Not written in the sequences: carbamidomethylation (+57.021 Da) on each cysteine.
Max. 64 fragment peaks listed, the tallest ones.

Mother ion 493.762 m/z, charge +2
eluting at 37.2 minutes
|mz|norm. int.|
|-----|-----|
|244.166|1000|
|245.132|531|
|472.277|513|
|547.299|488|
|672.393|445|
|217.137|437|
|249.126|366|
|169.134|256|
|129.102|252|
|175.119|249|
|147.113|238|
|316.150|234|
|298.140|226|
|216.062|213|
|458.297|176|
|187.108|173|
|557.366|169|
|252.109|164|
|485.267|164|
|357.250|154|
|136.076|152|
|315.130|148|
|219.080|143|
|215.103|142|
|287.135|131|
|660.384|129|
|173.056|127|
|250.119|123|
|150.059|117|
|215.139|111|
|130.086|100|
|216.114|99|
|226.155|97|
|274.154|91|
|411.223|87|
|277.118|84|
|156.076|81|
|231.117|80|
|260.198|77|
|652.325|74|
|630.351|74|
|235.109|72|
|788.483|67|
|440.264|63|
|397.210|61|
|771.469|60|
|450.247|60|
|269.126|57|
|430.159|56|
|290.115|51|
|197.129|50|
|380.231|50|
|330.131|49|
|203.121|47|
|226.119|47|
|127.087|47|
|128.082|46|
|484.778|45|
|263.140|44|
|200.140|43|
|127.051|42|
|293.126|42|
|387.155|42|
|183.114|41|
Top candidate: (+43.01)-GDVDVTLPK, near certain, 99%
Modified residues: carbamylation on the N-terminus; Chemical formula: C42H71N11O16; Calculated mass: 985.5080 Da; Cleavages seen: 7 of 8; Protein: Neuroblast differentiation-associated protein AHNAK (AHNAK, Q09666); Species: Homo sapiens; Order taken from the database: G1-D2
Labelled peaks:
- 129.102: y1-H2O
- 130.086: y1-NH3
- 147.113: y1
- 216.062: b2
- 226.155: y2-H2O
- 244.166: y2
- 287.135: a3
- 298.140: int. DVT-H2O
- 315.130: b3
- 316.150: int. DVT
- 330.131: int. DVD
- 357.250: y3
- 430.159: b4
- 458.297: y4
- 557.366: y5
- 672.393: y6
- 771.469: y7

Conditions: The origin of the sample is Homo sapiens. Experimental condition: clinical group: histologically normal; time: adult; material: monocytes; extract: basic reversed-phase peptide fractionation; method: basic reversed-phase fractionation, LTQ Orbitrap Elite; fraction: 26. The proteins underwent trypsin digestion. These are HCD spectra.